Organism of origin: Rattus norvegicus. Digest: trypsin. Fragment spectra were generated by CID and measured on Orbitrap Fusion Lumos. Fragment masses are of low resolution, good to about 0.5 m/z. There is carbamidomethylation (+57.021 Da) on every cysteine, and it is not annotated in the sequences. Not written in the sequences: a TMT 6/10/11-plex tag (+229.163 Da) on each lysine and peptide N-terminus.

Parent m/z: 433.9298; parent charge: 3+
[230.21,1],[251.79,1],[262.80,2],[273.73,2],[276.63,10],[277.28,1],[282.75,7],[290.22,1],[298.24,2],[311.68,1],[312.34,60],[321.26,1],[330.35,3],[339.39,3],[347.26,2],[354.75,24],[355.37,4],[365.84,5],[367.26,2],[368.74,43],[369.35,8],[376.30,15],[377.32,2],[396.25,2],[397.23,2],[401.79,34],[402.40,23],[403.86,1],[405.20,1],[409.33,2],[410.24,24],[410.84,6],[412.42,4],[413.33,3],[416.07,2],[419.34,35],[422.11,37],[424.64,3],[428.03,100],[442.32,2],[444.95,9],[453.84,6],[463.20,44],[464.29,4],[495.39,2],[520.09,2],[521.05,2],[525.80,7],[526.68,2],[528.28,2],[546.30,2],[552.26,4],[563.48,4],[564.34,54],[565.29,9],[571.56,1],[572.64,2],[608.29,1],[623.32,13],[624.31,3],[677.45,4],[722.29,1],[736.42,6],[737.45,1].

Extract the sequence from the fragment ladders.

The precursor at m/z 433.9298, charge 3+, has a neutral mass of 1298.768 Da.

y ions read from the C-terminal end; the starting point is water plus a proton (19.018):
y1 376.30: +357.28 = K(+229.16)
y2 463.20: +86.90 = S
y3 564.34: +101.14 = T
y4 677.45: +113.11 = L/I
Between the last y ion and the whole peptide (MH+): 622.32 = a gap of unknown composition

Starting from a proton (1.007), the b series reads from the N-terminus:
b 552.26: +551.25 = a gap of unknown composition
b 623.32: +71.06 = A
b 736.42: +113.10 = L/I
From the end of the b ladder to the whole peptide (MH+, less water): 545.34 = a gap of unknown composition

Reading, N- to C-terminus: <551.25>ALTSK (unresolved stretches are given as masses). Each L may be isoleucine.

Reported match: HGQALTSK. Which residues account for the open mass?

[TMT6plex]-HGQ accounts for the 551.25 gap (calc. 551.302).
Total: 1298.771 Da calculated, 1298.768 Da from the precursor.

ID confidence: 99%
Interpreted peaks: 276.63 -> b3^2, 312.34 -> b4^2, 368.74 -> b5^2, 376.30 -> y1, 377.32 -> y1 iso1, 410.24 -> b6-H2O^2, 419.34 -> b6^2, 428.03 -> prec-H2O^3, 463.20 -> y2, 464.29 -> y2 iso1, 552.26 -> b3, 564.34 -> y3, 565.29 -> y3 iso1, 623.32 -> b4, 624.31 -> b4 iso1, 677.45 -> y4, 736.42 -> b5, 737.45 -> b5 iso1